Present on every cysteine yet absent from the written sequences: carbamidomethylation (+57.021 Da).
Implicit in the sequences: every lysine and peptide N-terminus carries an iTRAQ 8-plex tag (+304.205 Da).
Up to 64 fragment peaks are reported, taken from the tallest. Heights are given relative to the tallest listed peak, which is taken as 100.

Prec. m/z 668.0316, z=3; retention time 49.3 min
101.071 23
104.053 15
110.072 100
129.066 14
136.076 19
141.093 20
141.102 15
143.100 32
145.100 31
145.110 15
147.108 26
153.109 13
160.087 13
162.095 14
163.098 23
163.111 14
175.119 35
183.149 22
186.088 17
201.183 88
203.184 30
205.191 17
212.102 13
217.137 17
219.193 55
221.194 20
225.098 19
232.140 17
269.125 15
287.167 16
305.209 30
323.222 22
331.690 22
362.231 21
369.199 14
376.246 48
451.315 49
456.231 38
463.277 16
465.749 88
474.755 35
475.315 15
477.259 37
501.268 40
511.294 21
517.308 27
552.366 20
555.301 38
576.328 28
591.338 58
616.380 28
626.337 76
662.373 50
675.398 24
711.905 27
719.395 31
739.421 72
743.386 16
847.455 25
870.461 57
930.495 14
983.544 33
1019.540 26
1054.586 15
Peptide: ASQAGQTALMLAVSHGR
Conf.: very strong
Runners-up: nothing close
Mods: only the fixed ones
Chemical formula: C77[13C]7H144N27[15N]O26S
Calculated mass: 2001.0732 Da
Error: -0.1 ppm
Backbone bonds with an ion: 16 of 16
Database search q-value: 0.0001
Peak identities: immonium H = 110.072 | y6 = 626.337 | y7 = 739.421 | b3 = 591.338 | y8 = 870.461 | b4 = 662.373 | b1 = 376.246 | y5 = 555.301 | y4 = 456.231 | y1 = 175.119 | y9 = 983.544 | b5 = 719.395 | b8 = 1019.540 | b6 = 847.455 | immonium Q = 101.071 | SH internal = 225.098 | y2 = 232.140 | GQ internal = 186.088 | b2 = 463.277 | y10 = 1054.586 | immonium M = 104.053 | y3 = 369.199 | AG internal = 129.066 | b7-H2O = 930.495

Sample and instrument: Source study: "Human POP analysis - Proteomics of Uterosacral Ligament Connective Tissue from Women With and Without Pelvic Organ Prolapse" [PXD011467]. Taxon: Homo sapiens. Recorded for this sample: material: uterosacral ligament connective tissue. Proteins were cut into peptides with trypsin. The experiment used Q Exactive as its mass spectrometer.